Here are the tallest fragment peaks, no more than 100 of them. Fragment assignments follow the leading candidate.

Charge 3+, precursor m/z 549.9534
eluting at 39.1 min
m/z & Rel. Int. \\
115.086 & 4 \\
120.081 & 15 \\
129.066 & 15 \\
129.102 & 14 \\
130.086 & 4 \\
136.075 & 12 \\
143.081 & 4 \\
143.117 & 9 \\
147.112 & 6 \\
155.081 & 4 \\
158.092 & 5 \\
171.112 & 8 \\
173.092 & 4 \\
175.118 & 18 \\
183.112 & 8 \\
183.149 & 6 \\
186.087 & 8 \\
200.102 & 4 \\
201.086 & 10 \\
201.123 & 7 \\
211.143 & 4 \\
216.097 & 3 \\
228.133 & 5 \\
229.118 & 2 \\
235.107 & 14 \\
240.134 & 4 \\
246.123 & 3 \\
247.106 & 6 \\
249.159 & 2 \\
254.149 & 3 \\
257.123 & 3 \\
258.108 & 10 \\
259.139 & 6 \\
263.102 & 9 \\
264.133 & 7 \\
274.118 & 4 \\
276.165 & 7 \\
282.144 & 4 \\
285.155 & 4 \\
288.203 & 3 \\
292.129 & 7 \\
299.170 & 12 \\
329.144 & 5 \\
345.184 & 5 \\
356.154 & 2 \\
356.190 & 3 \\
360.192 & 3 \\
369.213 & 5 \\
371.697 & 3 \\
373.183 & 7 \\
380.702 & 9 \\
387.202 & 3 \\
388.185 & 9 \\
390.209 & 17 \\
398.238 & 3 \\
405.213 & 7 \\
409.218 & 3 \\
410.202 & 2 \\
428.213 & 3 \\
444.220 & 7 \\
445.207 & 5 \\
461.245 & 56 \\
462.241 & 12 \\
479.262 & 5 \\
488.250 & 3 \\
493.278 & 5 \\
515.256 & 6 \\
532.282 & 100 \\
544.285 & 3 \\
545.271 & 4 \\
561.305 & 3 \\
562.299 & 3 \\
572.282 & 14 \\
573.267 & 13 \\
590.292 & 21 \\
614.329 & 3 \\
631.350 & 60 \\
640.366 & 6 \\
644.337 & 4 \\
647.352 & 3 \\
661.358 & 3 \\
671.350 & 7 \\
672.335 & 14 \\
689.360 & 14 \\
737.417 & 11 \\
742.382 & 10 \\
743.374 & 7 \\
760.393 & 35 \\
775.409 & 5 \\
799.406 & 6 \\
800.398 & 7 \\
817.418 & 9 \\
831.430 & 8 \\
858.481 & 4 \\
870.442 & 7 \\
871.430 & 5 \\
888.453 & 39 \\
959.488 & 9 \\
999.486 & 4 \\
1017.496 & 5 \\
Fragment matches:
| m/z | ion |
|---|---|
| 175.118 | y1 +R |
| 276.165 | y2 +T |
| 390.209 | y3 +N |
| 461.245 | y4 +A |
| 532.282 | y5 +A |
| 631.350 | y6 +V |
| 380.702 | y7^2 +E |
| 831.430 | y8 +A |
| 959.488 | y10 +AG |
| 292.129 | b2 +QY |
| 405.213 | b3 +L |
| 590.292 | b5 +GQ |
| 689.360 | b6 +V |
| 760.393 | b7 +A |
| 817.418 | b8 +G |
| 888.453 | b9 +A |
| 1017.496 | b10 +E |
| 158.092 | y1-NH3 |
| 259.139 | y2-NH3 |
| 373.183 | y3-NH3 |
| 515.256 | y5-NH3 |
| 614.329 | y6-NH3 |
| 371.697 | y7-H2O^2 |
| 274.118 | b2-H2O |
| 387.202 | b3-H2O |
| 388.185 | b3-NH3 |
| 444.220 | b4-H2O |
| 445.207 | b4-NH3 |
| 572.282 | b5-H2O |
| 573.267 | b5-NH3 |
| 671.350 | b6-H2O |
| 672.335 | b6-NH3 |
| 742.382 | b7-H2O |
| 743.374 | b7-NH3 |
| 799.406 | b8-H2O |
| 800.398 | b8-NH3 |
| 870.442 | b9-H2O |
| 871.430 | b9-NH3 |
| 999.486 | b10-H2O |
| 264.133 | a2 |
| 562.299 | a5 |
| 115.086 | int. AA-CO |
| 129.066 | int. AG |
| 143.081 | int. AA |
| 143.117 | int. LG-CO |
| 171.112 | int. LG |
| 173.092 | int. AE-CO |
| 186.087 | int. GQ |
| 200.102 | int. AGA |
| 201.086 | int. AE |
| 201.123 | int. EV-CO |
| 216.097 | int. NT |
| 228.133 | int. QV |
| 229.118 | int. EV |
| 257.123 | int. AAN |
| 258.108 | int. GAE |
| 285.155 | int. GQV |
| 299.170 | int. LGQ |
| 329.144 | int. AGAE |
| 356.190 | int. GQVA |
| 398.238 | int. LGQV |
| 136.075 | immonium Y |
Best hit: QYLGQVAGAEVAANTR (confident, 99%)
Calculated mass: 1646.8376 Da | Bonds covered: 13 of 15 | Neutral mass: 1646.838 Da | Residues the ladder does not order: Q1-Y2, G4-Q5

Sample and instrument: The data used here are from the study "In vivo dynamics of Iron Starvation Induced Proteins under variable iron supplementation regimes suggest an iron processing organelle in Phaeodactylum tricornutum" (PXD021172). Species sampled: Phaeodactylum tricornutum. Sample details: material: cells. The protein sample was treated with trypsin for digestion. Measured on Q Exactive Plus.